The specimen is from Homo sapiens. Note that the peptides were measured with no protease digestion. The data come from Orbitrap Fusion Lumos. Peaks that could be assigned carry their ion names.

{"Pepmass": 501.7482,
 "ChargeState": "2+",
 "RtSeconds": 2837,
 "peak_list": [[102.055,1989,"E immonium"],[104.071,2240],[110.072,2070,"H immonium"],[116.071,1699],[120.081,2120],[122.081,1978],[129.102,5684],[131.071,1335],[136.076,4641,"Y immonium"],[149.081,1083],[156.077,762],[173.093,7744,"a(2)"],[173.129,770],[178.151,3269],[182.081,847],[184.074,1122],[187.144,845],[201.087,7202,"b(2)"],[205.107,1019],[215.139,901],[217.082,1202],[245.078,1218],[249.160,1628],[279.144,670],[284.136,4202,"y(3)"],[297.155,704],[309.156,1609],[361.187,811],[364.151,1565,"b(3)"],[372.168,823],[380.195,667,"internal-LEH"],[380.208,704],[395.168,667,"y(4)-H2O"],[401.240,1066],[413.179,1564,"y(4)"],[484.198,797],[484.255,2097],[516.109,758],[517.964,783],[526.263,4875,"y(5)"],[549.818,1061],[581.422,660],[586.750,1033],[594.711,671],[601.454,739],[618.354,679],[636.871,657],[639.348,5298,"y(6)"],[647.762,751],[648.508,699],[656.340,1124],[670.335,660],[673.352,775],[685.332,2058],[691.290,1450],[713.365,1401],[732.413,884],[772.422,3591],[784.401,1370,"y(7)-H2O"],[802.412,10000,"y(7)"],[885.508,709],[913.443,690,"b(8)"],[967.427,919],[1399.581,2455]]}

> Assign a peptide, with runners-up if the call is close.
AEYLLEHGA
Certainty: 99%
Alternative assignments: n/a

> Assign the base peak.
The peak at m/z 802.412 belongs to y(7), i.e. the last 7 residues (YLLEHGA), charge 1+.

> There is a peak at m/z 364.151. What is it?
m/z 364.151 is b(3): the first 3 residues (AEY), charge 1+.